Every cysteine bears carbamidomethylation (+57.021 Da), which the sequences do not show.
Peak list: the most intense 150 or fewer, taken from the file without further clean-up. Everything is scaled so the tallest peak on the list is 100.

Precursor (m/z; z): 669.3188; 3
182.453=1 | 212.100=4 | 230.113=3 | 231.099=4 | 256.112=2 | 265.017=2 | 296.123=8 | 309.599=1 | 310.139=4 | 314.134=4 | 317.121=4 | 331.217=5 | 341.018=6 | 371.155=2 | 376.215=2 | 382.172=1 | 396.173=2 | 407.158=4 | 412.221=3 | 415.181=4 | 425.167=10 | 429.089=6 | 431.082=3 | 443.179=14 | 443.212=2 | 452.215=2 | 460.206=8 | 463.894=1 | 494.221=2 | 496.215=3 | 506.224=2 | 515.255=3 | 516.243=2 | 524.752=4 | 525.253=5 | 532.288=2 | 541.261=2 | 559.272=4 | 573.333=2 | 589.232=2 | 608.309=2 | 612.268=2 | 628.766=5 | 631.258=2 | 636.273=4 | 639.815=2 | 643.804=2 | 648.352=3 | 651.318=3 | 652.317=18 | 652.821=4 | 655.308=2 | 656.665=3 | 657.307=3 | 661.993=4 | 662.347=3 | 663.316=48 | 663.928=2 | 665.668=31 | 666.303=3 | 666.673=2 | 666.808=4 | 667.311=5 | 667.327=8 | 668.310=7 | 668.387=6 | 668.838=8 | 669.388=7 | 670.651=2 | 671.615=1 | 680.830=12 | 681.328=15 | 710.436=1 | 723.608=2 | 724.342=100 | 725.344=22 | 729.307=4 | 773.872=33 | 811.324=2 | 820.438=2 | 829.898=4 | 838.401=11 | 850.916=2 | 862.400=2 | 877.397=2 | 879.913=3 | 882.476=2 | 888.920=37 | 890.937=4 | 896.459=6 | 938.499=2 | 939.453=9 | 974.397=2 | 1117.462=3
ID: QTTEVSGPSAPTSSETDRR
Conf.: 99%
Lower-ranked matches: none
Theoretical neutral mass: 2004.9348 Da
Matched intensity: 57%
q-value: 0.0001
Measured neutral mass: 2004.935 Da
Annotation:
y14++	724.342
p-H2O+++	663.316
y17++	888.920
y15++	773.872
y12++	652.317
y13++ isotope	681.328
b4-NH3+	443.179
y13++	680.830
y16++	838.401
y18++	939.453
b4+	460.206
y9++ isotope	525.253
y2+	331.217
y12++ isotope	652.821
y9++	524.752
b5+	559.272
b3-NH3+	314.134
int(TE)	231.099
b2-H2O+	212.100
y16-NH3++	829.898
y17-H2O++	879.913
b2+	230.113
y12-NH3++	643.804
b5-H2O+	541.261
y9-NH3++	516.243

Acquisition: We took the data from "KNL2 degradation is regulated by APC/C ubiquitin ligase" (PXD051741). Sample species: Arabidopsis thaliana. Sample conditions: extract: IgG bead affinity purification, in-gel tryptic digest. Digested with trypsin. Data acquired on maXis.